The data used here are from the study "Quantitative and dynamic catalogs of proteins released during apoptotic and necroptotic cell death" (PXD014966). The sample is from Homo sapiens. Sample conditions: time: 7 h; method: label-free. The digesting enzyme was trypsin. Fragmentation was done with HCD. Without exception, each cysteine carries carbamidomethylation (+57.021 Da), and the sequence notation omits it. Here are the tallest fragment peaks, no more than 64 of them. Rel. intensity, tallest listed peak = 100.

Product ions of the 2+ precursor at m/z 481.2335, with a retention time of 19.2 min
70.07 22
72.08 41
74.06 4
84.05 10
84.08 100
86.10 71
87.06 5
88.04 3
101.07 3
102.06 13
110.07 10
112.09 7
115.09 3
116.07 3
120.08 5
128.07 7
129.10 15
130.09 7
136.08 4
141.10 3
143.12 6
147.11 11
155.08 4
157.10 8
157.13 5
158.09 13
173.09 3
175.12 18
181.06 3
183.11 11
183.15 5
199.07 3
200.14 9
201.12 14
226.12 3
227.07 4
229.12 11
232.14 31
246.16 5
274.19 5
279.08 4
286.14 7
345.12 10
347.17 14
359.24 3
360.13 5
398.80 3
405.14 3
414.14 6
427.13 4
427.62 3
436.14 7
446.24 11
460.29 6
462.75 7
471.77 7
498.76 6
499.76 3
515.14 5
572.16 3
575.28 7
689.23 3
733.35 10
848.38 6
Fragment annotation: L/I immonium = 86.10, V immonium = 72.08, y2 = 232.14, y1 = 175.12, y3 = 347.17, a2 = 201.12, y1-NH3 = 158.09, E immonium = 102.06, y4 = 446.24, b2 = 229.12, E-H2O immonium = 84.05, y7 = 733.35, b3 = 286.14, y5 = 575.28, R-NH3 immonium = 112.09, y8 = 848.38, T immonium = 74.06, D immonium = 88.04
Top hit: LDGTEVN(+0.98)GR
Match probability: 99%
Also possible: none in contention
Modified residues: deamidation on N7; Chemical formula: C38H64N12O17; Error: +1.3 ppm; Matched intensity: 45%; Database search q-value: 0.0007; Protein's organism: Homo sapiens; Stretches of unproven order: none